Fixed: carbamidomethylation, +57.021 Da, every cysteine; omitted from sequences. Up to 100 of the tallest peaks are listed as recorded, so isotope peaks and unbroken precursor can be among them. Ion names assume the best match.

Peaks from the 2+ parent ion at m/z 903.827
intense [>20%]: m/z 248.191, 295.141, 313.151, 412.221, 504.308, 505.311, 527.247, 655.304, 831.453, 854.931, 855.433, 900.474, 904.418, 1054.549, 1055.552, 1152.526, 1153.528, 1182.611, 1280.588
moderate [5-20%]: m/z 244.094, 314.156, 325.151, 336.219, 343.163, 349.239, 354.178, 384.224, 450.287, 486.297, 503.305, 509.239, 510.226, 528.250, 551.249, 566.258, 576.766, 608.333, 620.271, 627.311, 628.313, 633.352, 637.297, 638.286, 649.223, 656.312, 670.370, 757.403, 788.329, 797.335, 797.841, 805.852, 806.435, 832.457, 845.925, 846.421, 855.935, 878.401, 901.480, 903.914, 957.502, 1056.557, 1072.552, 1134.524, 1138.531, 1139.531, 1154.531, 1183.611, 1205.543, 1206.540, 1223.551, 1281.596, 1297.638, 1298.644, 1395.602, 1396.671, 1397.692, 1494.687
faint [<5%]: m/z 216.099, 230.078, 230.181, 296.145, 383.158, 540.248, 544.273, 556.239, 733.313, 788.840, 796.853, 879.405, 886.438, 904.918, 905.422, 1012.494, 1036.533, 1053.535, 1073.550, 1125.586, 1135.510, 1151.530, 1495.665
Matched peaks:
mz,ion
248.19,y2
349.24,y3
450.29,y4
670.37,y6
757.40,y7
886.44,y8
244.09,b3
230.18,y2-H2O
1012.49,y10-H3PO4
216.10,a3
Best candidate: GADNDGS[Phospho]GS[Phospho]ESGYTTPK[Label:2H(4)] (good)
Modified residues: phosphorylation on S7, phosphorylation on S9 and a SILAC label on K17 | Backbone bonds with an ion: 7 of 16 | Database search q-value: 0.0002 | Organism: Homo sapiens | Residues the ladder does not order: G1-D3, N4-S9, G12-Y13, P16-K17

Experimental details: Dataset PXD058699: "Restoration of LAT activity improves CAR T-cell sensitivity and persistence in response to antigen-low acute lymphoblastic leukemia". Sample species: Homo sapiens. Sample details: strain: Jurkat (CD22BBz CAR clone) co-incubated with NALM6; material: cells; time: 15 min co-incubation; extract: phosphopeptides (TiO2 and Fe-NTA enrichment); fraction: high pH fraction 6. The proteins were cleaved with trypsin. Note that the data were acquired on Q Exactive HF-X with HCD fragmentation.